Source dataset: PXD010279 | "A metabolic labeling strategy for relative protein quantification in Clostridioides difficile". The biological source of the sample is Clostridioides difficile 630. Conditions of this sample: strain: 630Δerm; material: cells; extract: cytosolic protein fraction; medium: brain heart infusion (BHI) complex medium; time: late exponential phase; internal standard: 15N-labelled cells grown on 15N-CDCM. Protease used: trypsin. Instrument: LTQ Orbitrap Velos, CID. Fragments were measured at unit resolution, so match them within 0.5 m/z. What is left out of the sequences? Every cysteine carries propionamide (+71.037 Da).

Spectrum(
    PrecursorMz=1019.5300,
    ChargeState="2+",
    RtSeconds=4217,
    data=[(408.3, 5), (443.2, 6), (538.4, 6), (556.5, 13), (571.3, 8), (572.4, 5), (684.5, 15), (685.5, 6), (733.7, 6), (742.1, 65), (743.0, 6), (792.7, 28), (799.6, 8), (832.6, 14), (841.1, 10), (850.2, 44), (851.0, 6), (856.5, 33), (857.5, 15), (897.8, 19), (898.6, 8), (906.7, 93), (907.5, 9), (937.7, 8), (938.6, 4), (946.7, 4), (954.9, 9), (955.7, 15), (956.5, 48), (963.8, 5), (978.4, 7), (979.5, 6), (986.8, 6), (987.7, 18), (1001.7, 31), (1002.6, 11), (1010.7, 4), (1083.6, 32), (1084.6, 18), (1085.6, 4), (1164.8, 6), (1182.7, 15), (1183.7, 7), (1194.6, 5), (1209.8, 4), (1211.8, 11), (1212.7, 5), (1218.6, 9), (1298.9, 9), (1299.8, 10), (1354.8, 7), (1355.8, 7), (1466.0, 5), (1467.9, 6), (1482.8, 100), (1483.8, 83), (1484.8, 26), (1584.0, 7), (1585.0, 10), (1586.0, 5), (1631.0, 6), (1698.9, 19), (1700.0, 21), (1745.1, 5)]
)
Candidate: ILIN(+0.98)TPSSQGGIGDLYNFK
Estimated confidence: 85%
Runners-up: ILINTPSSQ(+0.98)GGIGDLYNFK - 10%
Too few site-determining ions to place the modification firmly.
Chemical formula: C92H144N22O30; Calculated monoisotopic mass: 2037.0419 Da; Precursor mass error: +1.8 ppm; Bonds covered: 13 of 18; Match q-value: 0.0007; Protein match: Aldehyde-alcohol dehydrogenase (adhE1, Q184F6); Protein positions: 397-415; Taxon: Clostridioides difficile; Neutral mass: 2037.045 Da
Marked peaks, assuming the first: y3 = 408.3 | b5-18 = 538.4 | b5 = 556.5 | y4 = 571.3 | y5 = 684.5 | y5 13C = 685.5 | y14^2 = 742.1 | y15^2 = 792.7 | y6 = 799.6 | y16-18^2 = 841.1 | y16^2 = 850.2 | y7 = 856.5 | y7 13C = 857.5 | y17^2 = 906.7 | b9-18 = 937.7 | b9 = 955.7 | prec-18^2 = 1010.7 | y10 = 1083.6 | y10 13C = 1084.6 | b12-18 = 1164.8 | b12 = 1182.7 | b12 13C = 1183.7 | y11-17 = 1194.6 | y11 = 1211.8 | y11 13C = 1212.7 | y12 = 1298.9 | b14 = 1354.8 | b14 13C = 1355.8 | b15 = 1467.9 | y14 = 1482.8 | y14 13C = 1483.8 | y15 = 1584.0 | b16 = 1631.0 | y16 = 1698.9 | y16 13C = 1700.0 | b17 = 1745.1